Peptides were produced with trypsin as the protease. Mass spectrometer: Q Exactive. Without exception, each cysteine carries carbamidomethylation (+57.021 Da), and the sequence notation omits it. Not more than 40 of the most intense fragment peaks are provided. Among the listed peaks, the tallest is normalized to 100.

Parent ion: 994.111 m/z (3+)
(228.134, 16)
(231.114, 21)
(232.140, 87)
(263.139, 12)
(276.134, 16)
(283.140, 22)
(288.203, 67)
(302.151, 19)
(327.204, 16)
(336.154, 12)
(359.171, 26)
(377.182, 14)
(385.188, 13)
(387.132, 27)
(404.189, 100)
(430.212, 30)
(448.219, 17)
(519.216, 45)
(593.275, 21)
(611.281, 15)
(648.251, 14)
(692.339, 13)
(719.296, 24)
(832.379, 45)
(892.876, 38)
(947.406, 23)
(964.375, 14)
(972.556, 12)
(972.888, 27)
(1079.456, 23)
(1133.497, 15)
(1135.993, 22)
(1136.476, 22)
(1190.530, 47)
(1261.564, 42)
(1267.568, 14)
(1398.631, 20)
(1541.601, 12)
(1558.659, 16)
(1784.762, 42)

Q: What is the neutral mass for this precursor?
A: Neutral mass: 2979.311 Da; formula: (m/z − 1.00728) × 3.

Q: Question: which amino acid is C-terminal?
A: It is arginine (R).

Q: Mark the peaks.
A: y2 at 232.14 | y4 at 404.19 | y5 at 519.22 | y7 at 719.30 | y8 at 832.38 | y9 at 947.41 | y11 at 1133.50 | y12 at 1190.53 | y13 at 1261.56 | y14 at 1398.63 | y15 at 1558.66 | y17 at 1784.76 | y17++ at 892.88 | y18++ at 972.89 | y20++ at 1079.46 | y21++ at 1135.99 | b3 at 276.13 | b4 at 377.18 | b5 at 448.22 | b6 at 611.28 | y18-NH3++ at 964.38 | b4-H2O at 359.17 | b5-H2O at 430.21 | b6-H2O at 593.28 | b7-H2O at 692.34 | int. IN at 228.13 | int. YV at 263.14 | int. VIN at 327.20 | int. TAY at 336.15 | int. CPE at 387.13

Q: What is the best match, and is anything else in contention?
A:
- GAFTAYVINVCPECHAGSVDLAEN(+0.98)GDGR	99%

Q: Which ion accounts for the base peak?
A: m/z 404.189, ion y4, the last 4 residues (GDGR), charge 1+.

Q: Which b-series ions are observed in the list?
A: b3, b4, b5 and b6.